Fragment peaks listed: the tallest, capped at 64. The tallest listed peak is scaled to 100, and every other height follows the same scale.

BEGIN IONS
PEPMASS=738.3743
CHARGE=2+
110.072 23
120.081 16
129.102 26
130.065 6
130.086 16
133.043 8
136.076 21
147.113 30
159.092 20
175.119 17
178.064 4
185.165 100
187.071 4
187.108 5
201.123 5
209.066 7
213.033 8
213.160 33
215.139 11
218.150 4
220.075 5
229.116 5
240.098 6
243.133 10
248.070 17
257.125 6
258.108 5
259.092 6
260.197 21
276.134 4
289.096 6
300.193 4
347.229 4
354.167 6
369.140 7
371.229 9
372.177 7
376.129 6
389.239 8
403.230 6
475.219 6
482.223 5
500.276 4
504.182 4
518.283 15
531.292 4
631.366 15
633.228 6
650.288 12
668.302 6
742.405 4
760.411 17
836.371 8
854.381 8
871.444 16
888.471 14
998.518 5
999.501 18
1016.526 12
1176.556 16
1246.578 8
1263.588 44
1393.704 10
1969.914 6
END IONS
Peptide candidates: {"LVSC[Carbamidomethyl]QQELEELK": "99%"}
Molecular formula: C62H106N16O23S
Mass error: +0.2 ppm
Bonds covered: 10 of 11
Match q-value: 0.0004
Ion assignments: 129.102 y1-18, 130.086 y1-17, 133.043 Imm-C(cam), 147.113 y1, 185.165 a2, 187.108 internal VS, 213.160 b2, 215.139 internal EL-28, 220.075 internal SC[Carbamidomethyl]-28, 240.098 internal QE-18, 243.133 internal EL, 248.070 internal SC[Carbamidomethyl], 257.125 internal QQ, 258.108 internal QE, 259.092 internal EE, 260.197 y2, 289.096 internal C[Carbamidomethyl]Q, 300.193 b3, 354.167 internal ELE-18, 371.229 y3-18, 372.177 internal ELE, 376.129 internal SC[Carbamidomethyl]Q, 389.239 y3, 500.276 y4-18, 518.283 y4, 631.366 y5, 742.405 y6-18, 760.411 y6, 871.444 y7-17, 888.471 y7, 998.518 y8-18, 999.501 y8-17, 1016.526 y8, 1176.556 y9, 1263.588 y10

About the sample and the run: The study's record names Spodoptera frugiperda and Trichoplusia ni. Sample conditions: strain: Sf21; material: cells; extract: tryptic peptides, high pH reversed-phase prefractionated; method: MaxQuant Andromeda peak list, HCD FTMS. For digestion, trypsin was used. Peaks come from MaxQuant's processed lists, in which most multiply charged fragments are given as 1+.